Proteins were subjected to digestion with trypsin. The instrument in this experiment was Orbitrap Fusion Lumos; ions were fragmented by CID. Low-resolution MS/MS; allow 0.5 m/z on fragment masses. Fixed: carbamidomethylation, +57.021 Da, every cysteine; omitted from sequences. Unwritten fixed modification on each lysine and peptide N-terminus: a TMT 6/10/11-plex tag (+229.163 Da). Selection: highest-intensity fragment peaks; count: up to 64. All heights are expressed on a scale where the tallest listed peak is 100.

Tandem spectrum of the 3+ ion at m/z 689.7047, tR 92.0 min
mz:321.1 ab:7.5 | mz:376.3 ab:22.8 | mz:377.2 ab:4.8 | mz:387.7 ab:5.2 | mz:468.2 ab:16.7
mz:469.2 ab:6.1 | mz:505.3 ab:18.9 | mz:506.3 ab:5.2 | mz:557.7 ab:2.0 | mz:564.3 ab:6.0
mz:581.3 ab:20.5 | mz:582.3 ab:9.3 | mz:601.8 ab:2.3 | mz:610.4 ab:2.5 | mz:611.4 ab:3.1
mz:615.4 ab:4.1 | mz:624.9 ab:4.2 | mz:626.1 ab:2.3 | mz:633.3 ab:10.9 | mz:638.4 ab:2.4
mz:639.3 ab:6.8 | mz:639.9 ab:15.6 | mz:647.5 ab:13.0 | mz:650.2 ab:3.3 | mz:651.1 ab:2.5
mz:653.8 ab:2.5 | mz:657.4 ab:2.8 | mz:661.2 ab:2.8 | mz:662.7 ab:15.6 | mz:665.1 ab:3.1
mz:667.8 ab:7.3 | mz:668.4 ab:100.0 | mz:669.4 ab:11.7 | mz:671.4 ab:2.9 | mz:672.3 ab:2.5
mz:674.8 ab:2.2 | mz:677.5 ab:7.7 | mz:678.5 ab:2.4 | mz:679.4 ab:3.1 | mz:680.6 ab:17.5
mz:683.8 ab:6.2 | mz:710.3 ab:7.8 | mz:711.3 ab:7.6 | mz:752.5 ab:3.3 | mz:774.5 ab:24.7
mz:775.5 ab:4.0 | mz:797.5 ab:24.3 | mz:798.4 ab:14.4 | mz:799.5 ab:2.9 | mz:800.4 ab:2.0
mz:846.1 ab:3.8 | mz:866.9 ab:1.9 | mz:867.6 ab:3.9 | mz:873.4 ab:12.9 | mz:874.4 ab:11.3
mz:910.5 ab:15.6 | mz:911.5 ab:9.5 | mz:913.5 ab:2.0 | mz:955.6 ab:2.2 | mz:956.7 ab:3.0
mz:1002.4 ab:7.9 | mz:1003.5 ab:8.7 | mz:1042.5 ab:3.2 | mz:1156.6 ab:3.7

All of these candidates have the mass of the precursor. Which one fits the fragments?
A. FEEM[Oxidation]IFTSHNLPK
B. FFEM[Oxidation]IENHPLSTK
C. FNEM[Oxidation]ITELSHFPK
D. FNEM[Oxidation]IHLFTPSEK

Option B. Looking at matched b and y ions, we get 6 for A, 14 for B, 5 for C and 7 for D.

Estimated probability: 99%
Peak identities:
774.5  y5
376.3  y1
647.5  b8^2+
677.5  y4
564.3  y3
775.5  y5 M+1
846.1  y12^2+
1156.6  b7
752.5  b10^2+
1042.5  b6
678.5  y4 M+1
913.5  b5